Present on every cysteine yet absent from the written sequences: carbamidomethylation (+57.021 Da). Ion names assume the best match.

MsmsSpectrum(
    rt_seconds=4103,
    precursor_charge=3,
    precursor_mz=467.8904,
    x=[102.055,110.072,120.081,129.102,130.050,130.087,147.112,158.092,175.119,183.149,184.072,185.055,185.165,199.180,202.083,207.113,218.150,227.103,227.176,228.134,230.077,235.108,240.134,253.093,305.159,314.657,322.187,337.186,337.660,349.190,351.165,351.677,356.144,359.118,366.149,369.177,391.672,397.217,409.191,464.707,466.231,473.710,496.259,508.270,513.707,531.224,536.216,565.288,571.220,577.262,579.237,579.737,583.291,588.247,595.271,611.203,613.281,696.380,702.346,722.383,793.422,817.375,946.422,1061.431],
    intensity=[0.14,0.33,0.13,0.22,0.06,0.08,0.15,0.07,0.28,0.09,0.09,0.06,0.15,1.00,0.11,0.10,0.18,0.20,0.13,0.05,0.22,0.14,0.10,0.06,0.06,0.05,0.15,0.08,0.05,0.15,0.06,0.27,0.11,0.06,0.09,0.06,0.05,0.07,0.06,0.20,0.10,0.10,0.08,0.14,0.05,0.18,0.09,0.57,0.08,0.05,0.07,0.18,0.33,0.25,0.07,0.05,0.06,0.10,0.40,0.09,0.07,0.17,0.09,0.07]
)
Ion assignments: 175.12 = y1, 322.19 = y2, 508.27 = y3, 565.29 = y4, 702.35 = y5, 351.68 = y5²⁺, 817.38 = y6, 409.19 = y6²⁺, 946.42 = y7, 473.71 = y7²⁺, 531.22 = y8²⁺, 588.25 = y9²⁺, 227.18 = b2, 158.09 = y1-NH3, 305.16 = y2-NH3, 464.71 = y7-H2O²⁺, 579.24 = y9-H2O²⁺, 579.74 = y9-NH3²⁺, 199.18 = a2, 202.08 = int. ND-CO, 228.13 = int. IN, 230.08 = int. ND, 253.09 = int. DH, 359.12 = int. NDE, 102.06 = imm E, 110.07 = imm H, 120.08 = imm F
Leading candidate: LINDEDHGWFR, very strong, 99%
PTMs: none
Formula: C63H88N18O19
Matched intensity: 60%
Bond coverage: 9 of 10
Neutral mass: 1400.649 Da

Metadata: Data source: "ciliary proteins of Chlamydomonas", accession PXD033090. Sample from Chlamydomonas reinhardtii. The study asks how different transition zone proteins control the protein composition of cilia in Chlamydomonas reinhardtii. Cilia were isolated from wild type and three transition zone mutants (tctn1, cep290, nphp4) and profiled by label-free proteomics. Sample conditions: strain: 21gr (CC-1690, mt+); genotype: wild type; material: cilia. Enzyme used for proteolysis: trypsin. Precursors were fragmented using HCD; instrument: Q Exactive HF.